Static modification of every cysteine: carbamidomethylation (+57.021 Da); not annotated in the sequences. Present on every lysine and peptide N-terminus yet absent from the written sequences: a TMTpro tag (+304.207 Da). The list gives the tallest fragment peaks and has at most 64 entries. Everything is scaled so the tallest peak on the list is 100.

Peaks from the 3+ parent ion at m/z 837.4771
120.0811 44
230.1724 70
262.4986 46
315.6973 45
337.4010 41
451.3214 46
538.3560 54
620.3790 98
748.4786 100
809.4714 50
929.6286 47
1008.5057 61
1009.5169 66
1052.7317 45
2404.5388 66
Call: MAITGDDVSLDQIVPLSK
Assignment confidence: very likely
Other possibilities: none close
Error: +5.4 ppm
Share of listed intensity explained: 54%
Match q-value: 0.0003
Protein: Type II inositol 1,4,5-trisphosphate 5-phosphatase (Inpp5b, Q8K337)
Position in protein: 60-77
Neutral mass: 2509.409 Da
Residues the ladder does not order: M1-I3, T4-D6, V8-V14, P15-L16
Peak labels:
| m/z | ion |
|---|---|
| 748.4786 | y4 |
| 620.3790 | b3 |
| 1009.5169 | b7 13C |
| 1008.5057 | b7 |
| 538.3560 | y2 |
| 809.4714 | y12^2 |
| 451.3214 | y1 |

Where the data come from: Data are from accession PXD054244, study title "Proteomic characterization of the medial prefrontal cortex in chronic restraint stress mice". The sample material stems from Mus musculus. Experimental condition: material: medial prefrontal cortex. The proteins underwent trypsin digestion. The mass spectrometer used for acquisition was Orbitrap Fusion Lumos.